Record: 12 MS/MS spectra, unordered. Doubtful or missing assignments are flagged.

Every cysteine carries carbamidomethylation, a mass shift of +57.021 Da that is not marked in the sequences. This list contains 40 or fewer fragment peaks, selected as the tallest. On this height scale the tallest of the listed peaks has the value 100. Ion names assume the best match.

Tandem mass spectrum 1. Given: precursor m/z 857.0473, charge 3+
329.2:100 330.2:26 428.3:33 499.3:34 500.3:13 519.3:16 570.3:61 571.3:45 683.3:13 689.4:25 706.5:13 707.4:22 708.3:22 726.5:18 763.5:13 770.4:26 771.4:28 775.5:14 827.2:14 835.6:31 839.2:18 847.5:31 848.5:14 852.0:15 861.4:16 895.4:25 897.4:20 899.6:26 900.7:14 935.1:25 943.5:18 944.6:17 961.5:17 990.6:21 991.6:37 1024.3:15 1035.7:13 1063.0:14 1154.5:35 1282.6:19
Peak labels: 329.2 is y3 +PGR | 428.3 is y4 +V | 499.3 is y5 +A | 570.3 is y6 +A | 683.3 is y7 +I | 770.4 is y8 +S | 899.6 is y9 +E | 1154.5 is y21++ | 519.3 is b4 | 707.4 is b6 +TS | 895.4 is b8 +GM | 1282.6 is b11 +EEE | 706.5 is b12++ +E | 835.6 is b14++ +EE | 943.5 is b16++ +ES | 1035.7 is b18++ +IA | 689.4 is b6-H2O | 500.3 is y5 isotope | 900.7 is y9 isotope
Suggested sequence: IM[Oxidation]EETSGMEEEEEEESIAAVPGR isolated at M+1
Probability: 85%
Other candidates: none in contention
Protein's organism: Homo sapiens

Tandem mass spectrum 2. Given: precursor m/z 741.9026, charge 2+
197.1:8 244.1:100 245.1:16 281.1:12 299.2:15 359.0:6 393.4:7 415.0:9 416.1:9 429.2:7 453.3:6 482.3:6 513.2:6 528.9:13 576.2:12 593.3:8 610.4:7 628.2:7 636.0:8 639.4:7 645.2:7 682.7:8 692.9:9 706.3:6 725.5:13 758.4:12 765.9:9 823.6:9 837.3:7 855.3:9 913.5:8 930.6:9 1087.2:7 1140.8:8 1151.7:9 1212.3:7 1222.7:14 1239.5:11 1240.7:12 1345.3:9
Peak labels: 244.1 is y2 +PQ | 416.1 is y4 +TA | 528.9 is y5 +L | 628.2 is y6 +V | 725.5 is y7 +P | 758.4 is b7 | 855.3 is b8 +P | 1239.5 is b12 | 837.3 is b8-H2O | 1222.7 is b12-NH3
Suggested sequence: QLNLSAMPVLTAPQ
Probability: 55%
Other candidates: none in contention

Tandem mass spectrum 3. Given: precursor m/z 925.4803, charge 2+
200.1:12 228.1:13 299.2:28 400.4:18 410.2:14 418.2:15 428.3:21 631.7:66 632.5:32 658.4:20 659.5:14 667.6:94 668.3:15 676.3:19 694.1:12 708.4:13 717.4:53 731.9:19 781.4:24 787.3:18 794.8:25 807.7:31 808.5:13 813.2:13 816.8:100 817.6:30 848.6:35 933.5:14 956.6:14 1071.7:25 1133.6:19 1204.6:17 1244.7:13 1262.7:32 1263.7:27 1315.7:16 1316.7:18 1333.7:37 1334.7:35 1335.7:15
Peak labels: 418.2 is y4 | 717.4 is y7 +EAV | 228.1 is b3 +GIG | 428.3 is b5 +TV | 676.3 is b7 +TF | 933.5 is b9 +EQ | 1133.6 is b11 +SI | 1262.7 is b12 +E | 1333.7 is b13 +A | 410.2 is b5-H2O | 658.4 is b7-H2O | 787.3 is b8-H2O | 1244.7 is b12-H2O | 1315.7 is b13-H2O | 1316.7 is b13-NH3 | 200.1 is a3 | 400.4 is a5 | 1263.7 is b12 isotope | 1334.7 is b13 isotope
Suggested sequence: GIGTVTFEQSIEAVQAIS
Probability: 90%
Other candidates: none in contention
Error: -0.5 ppm
Protein's organism: Homo sapiens

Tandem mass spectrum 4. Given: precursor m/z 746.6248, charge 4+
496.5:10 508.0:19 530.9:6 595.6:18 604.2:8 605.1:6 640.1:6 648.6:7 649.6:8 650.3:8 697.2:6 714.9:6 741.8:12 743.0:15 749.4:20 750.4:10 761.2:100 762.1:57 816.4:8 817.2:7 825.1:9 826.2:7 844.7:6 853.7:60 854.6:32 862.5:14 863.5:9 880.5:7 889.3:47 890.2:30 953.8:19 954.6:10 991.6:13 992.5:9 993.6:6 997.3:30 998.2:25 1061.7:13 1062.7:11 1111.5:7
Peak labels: 1111.5 is y11 | 648.6 is y13++ +AL | 761.2 is y15++ +PQ | 508.0 is y15+++ | 825.1 is y16++ +Q | 853.7 is y17++ +G | 889.3 is y18++ +A | 953.8 is y19++ +E | 997.3 is y20++ +S | 1061.7 is y21++ +E | 650.3 is b6 | 749.4 is b7 +V | 862.5 is b8 +L | 991.6 is b9 +E | 496.5 is b9++ | 640.1 is b12++ +SEA | 750.4 is b7 isotope | 863.5 is b8 isotope | 992.5 is b9 isotope
Suggested sequence: LVEHNGVLESEAGQPQALGSSGTCSSLKK
Probability: 90%
Other candidates: none in contention
Error: -0.5 ppm
Protein's organism: Homo sapiens

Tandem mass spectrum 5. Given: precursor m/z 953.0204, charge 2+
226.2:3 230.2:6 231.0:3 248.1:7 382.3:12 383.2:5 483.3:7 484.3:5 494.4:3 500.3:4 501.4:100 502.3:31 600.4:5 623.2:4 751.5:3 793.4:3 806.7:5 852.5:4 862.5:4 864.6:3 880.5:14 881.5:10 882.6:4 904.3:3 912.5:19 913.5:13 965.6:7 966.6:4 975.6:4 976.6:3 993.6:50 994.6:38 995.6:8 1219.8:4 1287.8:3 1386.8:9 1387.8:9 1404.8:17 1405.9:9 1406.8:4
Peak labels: 248.1 is y2 +QT | 501.4 is y5 +PGV | 600.4 is y6 +V | 912.5 is y9 +PQS | 494.4 is b5 | 751.5 is b7 +EQ | 880.5 is b8 +E | 993.6 is b9 +I | 1404.8 is b13 | 230.2 is y2-H2O | 483.3 is y5-H2O | 862.5 is b8-H2O | 975.6 is b9-H2O | 1287.8 is b12-H2O | 1386.8 is b13-H2O | 1387.8 is b13-NH3 | 852.5 is a8 | 965.6 is a9 | 502.3 is y5 isotope | 913.5 is y9 isotope | 994.6 is b9 isotope | 1405.9 is b13 isotope
Suggested sequence: LGPLLEQEIPQSVPGVQT
Probability: 90%
Other candidates: none in contention
Error: +0.4 ppm
Protein's organism: Homo sapiens

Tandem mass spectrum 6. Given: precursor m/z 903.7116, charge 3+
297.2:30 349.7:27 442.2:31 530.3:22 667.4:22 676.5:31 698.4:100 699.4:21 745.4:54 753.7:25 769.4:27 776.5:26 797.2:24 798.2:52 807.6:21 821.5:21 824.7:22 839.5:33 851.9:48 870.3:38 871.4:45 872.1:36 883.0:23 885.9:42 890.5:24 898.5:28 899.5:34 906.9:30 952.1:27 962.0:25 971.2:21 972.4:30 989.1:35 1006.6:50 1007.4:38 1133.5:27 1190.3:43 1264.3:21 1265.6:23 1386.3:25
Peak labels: 698.4 is y7 | 349.7 is y7++ | 769.4 is y8 +A | 898.5 is y9 +E | 745.4 is b6 | 676.5 is b12++ | 971.2 is b17++ | 1006.6 is b18++ +A | 1190.3 is b22++ | 667.4 is b12-H2O++ | 962.0 is b17-H2O++ | 530.3 is b4 or y5 | 699.4 is y7 isotope
Suggested sequence: REEDSQSSSEESDSEEEAPAQAKPS
Probability: 90%
Other candidates: none in contention
Error: -1.4 ppm
Protein's organism: Homo sapiens

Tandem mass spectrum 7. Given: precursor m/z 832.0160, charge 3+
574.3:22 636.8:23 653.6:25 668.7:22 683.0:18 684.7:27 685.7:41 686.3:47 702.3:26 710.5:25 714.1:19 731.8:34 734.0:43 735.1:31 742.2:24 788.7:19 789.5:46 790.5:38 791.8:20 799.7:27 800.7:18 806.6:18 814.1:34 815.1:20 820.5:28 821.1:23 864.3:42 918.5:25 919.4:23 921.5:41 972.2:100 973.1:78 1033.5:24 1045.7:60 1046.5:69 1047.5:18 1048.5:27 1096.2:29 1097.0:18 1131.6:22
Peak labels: 789.5 is y9 | 918.5 is y10 +E | 683.0 is y14++ | 731.8 is y15++ +P | 788.7 is y16++ +N | 864.3 is y17++ +E[Cation:Na] | 921.5 is y18++ +D | 972.2 is y19++ +T | 1045.7 is y20++ +F | 1096.2 is y21++ +T | 1033.5 is b9
Suggested sequence: ESSTFTDENPSETEESEAAGGIGK plus a sodium ion in place of a proton (+21.982 Da), site not determined
Probability: 90%
Other candidates: none in contention
Protein's organism: Homo sapiens

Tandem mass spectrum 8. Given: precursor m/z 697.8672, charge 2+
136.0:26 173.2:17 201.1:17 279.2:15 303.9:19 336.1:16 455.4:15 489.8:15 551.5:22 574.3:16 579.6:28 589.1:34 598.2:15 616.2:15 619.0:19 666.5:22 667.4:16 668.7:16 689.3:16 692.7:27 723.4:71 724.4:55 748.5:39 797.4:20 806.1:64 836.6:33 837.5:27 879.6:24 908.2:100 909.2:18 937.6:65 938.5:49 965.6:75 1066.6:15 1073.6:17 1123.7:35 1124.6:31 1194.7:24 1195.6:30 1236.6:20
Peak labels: 579.6 is y5 | 666.5 is y6 +S | 723.4 is y7 +G | 836.6 is y8 +L | 937.6 is y9 +T | 1066.6 is y10 +E | 1123.7 is y11 +G | 1194.7 is y12 +A | 598.2 is y12++ | 201.1 is b2 +SL | 173.2 is a2 | 689.3 is parent-H2O++ | 938.5 is y9 isotope | 1124.6 is y11 isotope
Suggested sequence: SLAGETLGSFSGLR
Probability: 99%
Other candidates: none in contention
Error: -0.2 ppm
Protein's organism: Homo sapiens

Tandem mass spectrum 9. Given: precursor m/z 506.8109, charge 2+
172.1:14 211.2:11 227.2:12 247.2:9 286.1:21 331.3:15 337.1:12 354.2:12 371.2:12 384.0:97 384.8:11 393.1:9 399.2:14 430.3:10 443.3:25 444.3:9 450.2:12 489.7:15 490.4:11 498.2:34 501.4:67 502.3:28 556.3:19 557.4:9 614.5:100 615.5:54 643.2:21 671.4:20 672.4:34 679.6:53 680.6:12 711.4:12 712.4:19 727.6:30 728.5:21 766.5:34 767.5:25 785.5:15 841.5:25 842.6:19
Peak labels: 331.3 is y3 +LAK | 430.3 is y4 +V | 501.4 is y5 +A | 614.5 is y6 +I | 727.6 is y7 +L | 841.5 is y8 +N | 172.1 is b2 +GN | 286.1 is b3 +N | 399.2 is b4 +L | 371.2 is a4 | 498.2 is parent-H2O++ | 502.3 is y5 isotope | 615.5 is y6 isotope
Suggested sequence: GNNLIAVLAK
Probability: 99%
Other candidates: none in contention
Error: -0.4 ppm
Protein's organism: Homo sapiens

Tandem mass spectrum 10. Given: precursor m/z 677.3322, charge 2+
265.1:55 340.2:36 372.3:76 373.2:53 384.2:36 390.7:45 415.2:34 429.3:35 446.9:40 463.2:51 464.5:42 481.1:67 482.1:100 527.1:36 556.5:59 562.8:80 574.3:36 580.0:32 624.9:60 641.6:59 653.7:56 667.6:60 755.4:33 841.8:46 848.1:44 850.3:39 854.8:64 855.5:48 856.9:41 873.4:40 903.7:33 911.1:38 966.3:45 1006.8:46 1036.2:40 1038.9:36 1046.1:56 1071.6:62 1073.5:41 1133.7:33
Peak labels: 265.1 is y2 +VF | 463.2 is y4 +PT | 415.2 is b4
Suggested sequence: TDTPIESFPTVF
Probability: 35%
Other candidates: none in contention

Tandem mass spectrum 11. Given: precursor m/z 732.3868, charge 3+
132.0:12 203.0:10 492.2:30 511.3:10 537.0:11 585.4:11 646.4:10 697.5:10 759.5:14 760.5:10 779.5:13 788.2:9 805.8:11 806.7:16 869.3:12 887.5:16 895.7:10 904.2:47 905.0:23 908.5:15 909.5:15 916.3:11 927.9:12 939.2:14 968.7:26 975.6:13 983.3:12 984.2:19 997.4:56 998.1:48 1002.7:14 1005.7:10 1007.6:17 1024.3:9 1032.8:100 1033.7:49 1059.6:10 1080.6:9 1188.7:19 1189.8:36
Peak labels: 585.4 is y5 | 779.5 is y7 +GH | 908.5 is y8 +E | 1007.6 is y9 +V | 492.2 is b5 | 646.4 is b7 +PG | 759.5 is b8 +L | 887.5 is b9 +Q | 1002.7 is b10 +D | 1059.6 is b11 +G | 1188.7 is b12 +E | 805.8 is b16++ | 904.2 is b18++ +PV | 997.4 is b19++ +W | 1032.8 is b20++ +A | 984.2 is y19-H2O++
Suggested sequence: LPAPLPGLQDGEVEGHPVWAL
Probability: 99%
Other candidates: none in contention
Error: -1.7 ppm
Protein's organism: Homo sapiens

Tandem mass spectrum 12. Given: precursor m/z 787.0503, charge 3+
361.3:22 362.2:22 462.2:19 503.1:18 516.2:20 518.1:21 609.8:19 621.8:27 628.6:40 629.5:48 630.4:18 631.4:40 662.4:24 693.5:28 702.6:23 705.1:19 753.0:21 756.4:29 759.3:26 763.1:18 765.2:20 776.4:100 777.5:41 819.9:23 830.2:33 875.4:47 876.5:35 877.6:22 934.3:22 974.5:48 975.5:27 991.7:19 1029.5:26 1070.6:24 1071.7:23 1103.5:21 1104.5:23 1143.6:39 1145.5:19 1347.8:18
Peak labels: 361.3 is y3 +GER | 462.2 is y4 +T | 662.4 is y6 +SI | 776.4 is y7 +N | 875.4 is y8 +V | 974.5 is y9 +V | 1103.5 is y10 +E | 830.2 is y15++ | 1143.6 is b11 | 628.6 is b12++ +L | 693.5 is b13++ +E | 759.3 is y7-NH3 | 777.5 is y7 isotope | 975.5 is y9 isotope
Suggested sequence: N[Deamidated]GLACLACGPQLEVVNSITGER
Probability: 65%
Other candidates: NGLACLACGPQ[Deamidated]LEVVNSITGER 20%
Protein's organism: Homo sapiens

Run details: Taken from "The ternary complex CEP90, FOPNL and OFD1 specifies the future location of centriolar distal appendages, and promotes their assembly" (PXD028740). Origin (species): Homo sapiens. Sample details: strain: HEK293 Flp-In T-REx; material: centrosome-nucleus complexes; extract: streptavidin pull-down (BioID). Peptides were produced with trypsin as the protease. Run on Orbitrap Fusion, fragmented with CID. Fragment masses are of low resolution, good to about 0.5 m/z.